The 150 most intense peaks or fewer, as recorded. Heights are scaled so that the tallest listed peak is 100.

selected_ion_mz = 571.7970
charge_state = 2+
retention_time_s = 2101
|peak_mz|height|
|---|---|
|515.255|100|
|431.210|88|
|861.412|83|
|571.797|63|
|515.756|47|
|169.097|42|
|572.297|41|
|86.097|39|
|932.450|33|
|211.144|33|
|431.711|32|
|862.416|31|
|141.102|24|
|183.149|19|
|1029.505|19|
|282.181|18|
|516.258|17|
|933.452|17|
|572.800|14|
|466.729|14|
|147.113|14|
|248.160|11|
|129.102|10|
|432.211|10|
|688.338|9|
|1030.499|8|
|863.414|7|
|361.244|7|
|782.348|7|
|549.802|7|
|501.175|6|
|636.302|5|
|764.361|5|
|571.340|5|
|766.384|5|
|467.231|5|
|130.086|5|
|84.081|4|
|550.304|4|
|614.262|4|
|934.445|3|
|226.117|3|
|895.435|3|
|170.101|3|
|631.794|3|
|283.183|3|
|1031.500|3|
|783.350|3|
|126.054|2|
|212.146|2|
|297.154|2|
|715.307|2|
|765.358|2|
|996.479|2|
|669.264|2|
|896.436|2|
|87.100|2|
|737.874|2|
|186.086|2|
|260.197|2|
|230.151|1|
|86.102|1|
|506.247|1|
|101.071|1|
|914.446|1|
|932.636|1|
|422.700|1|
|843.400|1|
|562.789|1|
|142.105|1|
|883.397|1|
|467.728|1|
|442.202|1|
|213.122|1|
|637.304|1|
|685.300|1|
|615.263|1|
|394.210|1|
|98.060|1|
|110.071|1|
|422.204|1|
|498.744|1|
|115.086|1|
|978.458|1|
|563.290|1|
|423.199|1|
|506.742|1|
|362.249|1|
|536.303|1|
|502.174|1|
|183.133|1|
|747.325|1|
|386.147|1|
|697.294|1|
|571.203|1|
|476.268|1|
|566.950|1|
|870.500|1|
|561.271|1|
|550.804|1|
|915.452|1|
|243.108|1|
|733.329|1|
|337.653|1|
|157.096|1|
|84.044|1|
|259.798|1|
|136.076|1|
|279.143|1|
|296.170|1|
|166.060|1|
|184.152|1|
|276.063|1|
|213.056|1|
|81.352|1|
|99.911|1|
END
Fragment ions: 84.044 (imm Q-NH3), 84.081 (imm K-NH3), 86.097 (imm L/I), 87.100 (imm L/I 13C), 101.071 (imm Q), 129.102 (y1-H2O), 130.086 (y1-NH3), 141.102 (PA-CO internal), 142.105 (PA-CO internal 13C), 147.113 (y1), 169.097 (PA internal), 170.101 (PA internal 13C), 183.149 (a2), 184.152 (a2 13C), 211.144 (b2), 212.146 (b2 13C), 226.117 (PQ internal), 230.151 (y2-H2O), 248.160 (y2), 276.063 (C[+57.0215]D internal), 282.181 (b3), 283.183 (b3 13C), 297.154 (APQ internal), 361.244 (y3), 362.249 (y3 13C), 386.147 (PQC[+57.0215] internal), 394.210 (PAPQ internal), 422.204 (y7-H2O(2+)), 422.700 (y7-NH3(2+)), 423.199 (y7-NH3(2+) 13C), 431.210 (y7(2+)), 431.711 (y7(2+) 13C), 432.211 (y7(2+) 13C2), 466.729 (y8(2+)), 467.231 (y8(2+) 13C), 467.728 (y8(2+) 13C2), 476.268 (y4), 501.175 (PQC[+57.0215]D internal), 502.174 (PQC[+57.0215]D internal 13C), 506.247 (y9-H2O(2+)), 506.742 (y9-NH3(2+)), 515.255 (y9(2+)), 515.756 (y9(2+) 13C), 516.258 (y9(2+) 13C2), 562.789 (p-H2O(2+)), 563.290 (p-H2O(2+) 13C), 571.797 (p(2+)), 572.297 (p(2+) 13C), 572.800 (p(2+) 13C2), 614.262 (PQC[+57.0215]DI internal), 615.263 (PQC[+57.0215]DI internal 13C), 636.302 (y5), 637.304 (y5 13C), 669.264 (PAPQC[+57.0215]D internal), 715.307 (PQC[+57.0215]DIT internal), 764.361 (y6), 765.358 (y6 13C), 782.348 (b7), 783.350 (b7 13C), 843.400 (y7-H2O), 861.412 (y7), 862.416 (y7 13C), 863.414 (y7 13C2), 895.435 (b8), 896.436 (b8 13C), 914.446 (y8-H2O), 915.452 (y8-H2O 13C), 932.450 (y8), 933.452 (y8 13C), 996.479 (b9), 1029.505 (y9), 1030.499 (y9 13C), 1031.500 (y9 13C2)
Suggested sequence: IPAPQC[+57.0215]DITK (0.99)
Chemical formula: C49H83N13O16S
Precursor error: -0.6 ppm
From protein: Transcription cofactor vestigial-like protein 3 (VGLL3, A8MV65)
Species: Homo sapiens
Neutral mass: 1141.579 Da

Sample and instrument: Sampled organism(s): Homo sapiens. Sample conditions: strain: U2OS; extract: His10-SUMO-2 conjugate purification (denaturing). The protease here was trypsin. The experiment used HCD for fragmentation.